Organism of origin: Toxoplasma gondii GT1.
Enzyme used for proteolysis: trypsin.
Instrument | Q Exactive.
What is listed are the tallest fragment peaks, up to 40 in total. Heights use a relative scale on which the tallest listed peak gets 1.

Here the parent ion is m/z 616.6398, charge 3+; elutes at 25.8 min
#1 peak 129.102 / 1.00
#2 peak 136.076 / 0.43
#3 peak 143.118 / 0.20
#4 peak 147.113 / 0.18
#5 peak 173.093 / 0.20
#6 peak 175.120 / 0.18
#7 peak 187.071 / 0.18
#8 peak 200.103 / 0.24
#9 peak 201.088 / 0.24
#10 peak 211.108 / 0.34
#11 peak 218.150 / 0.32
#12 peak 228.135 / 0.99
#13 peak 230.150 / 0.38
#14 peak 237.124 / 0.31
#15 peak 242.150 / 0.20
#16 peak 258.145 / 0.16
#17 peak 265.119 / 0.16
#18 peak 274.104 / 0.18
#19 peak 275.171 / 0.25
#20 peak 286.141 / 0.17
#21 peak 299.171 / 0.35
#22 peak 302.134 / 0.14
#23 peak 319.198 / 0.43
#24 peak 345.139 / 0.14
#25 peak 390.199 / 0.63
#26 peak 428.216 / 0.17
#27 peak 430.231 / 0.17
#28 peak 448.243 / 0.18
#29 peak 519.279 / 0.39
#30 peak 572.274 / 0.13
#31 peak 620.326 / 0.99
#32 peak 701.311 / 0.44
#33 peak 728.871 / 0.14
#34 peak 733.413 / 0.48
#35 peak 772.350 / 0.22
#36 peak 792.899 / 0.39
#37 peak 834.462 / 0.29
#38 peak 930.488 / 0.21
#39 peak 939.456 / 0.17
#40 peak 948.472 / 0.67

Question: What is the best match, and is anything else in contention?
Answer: VQAESGEAQNTLTAETKA
Match probability: 99%

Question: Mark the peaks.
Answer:
mz,ion
218.150,y2+
319.198,y3+
448.243,y4+
519.279,y5+
620.326,y6+
733.413,y7+
834.462,y8+
228.135,b2+
299.171,b3+
428.216,b4+
572.274,b6+
701.311,b7+
772.350,b8+
430.231,y4-H2O+
930.488,y9-H2O+
211.108,b2-NH3+
173.093,int TA
187.071,int GE
200.103,int QA
201.088,int AE
230.150,int TK
274.104,int ESG
302.134,int TAE
345.139,int AESG

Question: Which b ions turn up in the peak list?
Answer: b2, b3, b4, b6, b7 and b8.

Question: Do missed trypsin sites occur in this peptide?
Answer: After K17; 1 in total.

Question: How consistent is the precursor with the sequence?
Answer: Error in ppm: +3.6 (calculated m/z 616.6376).